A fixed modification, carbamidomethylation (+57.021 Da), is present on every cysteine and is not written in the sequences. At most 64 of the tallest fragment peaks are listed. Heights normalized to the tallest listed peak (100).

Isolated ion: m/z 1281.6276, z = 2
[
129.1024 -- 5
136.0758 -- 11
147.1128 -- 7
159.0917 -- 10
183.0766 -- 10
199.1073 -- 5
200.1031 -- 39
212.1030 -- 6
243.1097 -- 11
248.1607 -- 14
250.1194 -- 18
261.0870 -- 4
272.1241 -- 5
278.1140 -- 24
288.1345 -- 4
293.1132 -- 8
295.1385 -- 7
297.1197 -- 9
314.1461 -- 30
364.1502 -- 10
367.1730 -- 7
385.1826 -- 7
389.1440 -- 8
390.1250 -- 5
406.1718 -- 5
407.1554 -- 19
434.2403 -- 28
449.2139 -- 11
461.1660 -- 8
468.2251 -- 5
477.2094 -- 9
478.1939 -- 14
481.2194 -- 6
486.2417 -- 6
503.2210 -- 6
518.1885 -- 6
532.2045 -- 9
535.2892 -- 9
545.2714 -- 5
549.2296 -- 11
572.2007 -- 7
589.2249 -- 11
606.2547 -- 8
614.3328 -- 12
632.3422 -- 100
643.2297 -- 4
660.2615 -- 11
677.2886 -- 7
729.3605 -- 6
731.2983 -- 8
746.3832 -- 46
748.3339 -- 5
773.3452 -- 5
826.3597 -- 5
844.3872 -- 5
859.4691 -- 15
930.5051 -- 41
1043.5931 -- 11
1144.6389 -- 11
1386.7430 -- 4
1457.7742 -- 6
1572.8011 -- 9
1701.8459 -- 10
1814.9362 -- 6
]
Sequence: AQNYEAALEDANQTIALNPTWTK
Probability: 99%
Not ruled out: nothing close
Formula: C112H172N30O39
Precursor error: +0.3 ppm
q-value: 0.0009
Marked peaks:
y1-H2O: 129.1024
imm Y: 136.0758
y1: 147.1128
imm W: 159.0917
b2-NH3: 183.0766
internal-PT: 199.1073
b2: 200.1031
internal-NP: 212.1030
internal-QN: 243.1097
y2: 248.1607
internal-NY-CO: 250.1194
internal-EAA: 272.1241
internal-NY: 278.1140
internal-TW: 288.1345
internal-YE: 293.1132
b3-NH3: 297.1197
b3: 314.1461
internal-YEA: 364.1502
internal-NYE-H2O: 389.1440
internal-QNY: 406.1718
internal-NYE: 407.1554
y3: 434.2403
a4: 449.2139
b4: 477.2094
internal-NYEA: 478.1939
y4: 535.2892
b5-NH3: 589.2249
b5: 606.2547
y5-H2O: 614.3328
y5: 632.3422
b6-NH3: 660.2615
b6: 677.2886
y6-NH3: 729.3605
b7-NH3: 731.2983
y6: 746.3832
b7: 748.3339
b8-NH3: 844.3872
y7: 859.4691
y8: 930.5051
y9: 1043.5931
y10: 1144.6389
y12: 1386.7430
y13: 1457.7742
y14: 1572.8011
y15: 1701.8459
y16: 1814.9362

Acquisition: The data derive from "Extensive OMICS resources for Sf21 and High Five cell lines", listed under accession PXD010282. The study's record names Spodoptera frugiperda and Trichoplusia ni. Sample conditions: strain: Sf21; material: cells; extract: tryptic peptides, high pH reversed-phase prefractionated; method: MaxQuant Andromeda peak list, HCD FTMS. Digestion of the proteins employed trypsin. Charge deconvolution was applied to those fragments whose charge was readable.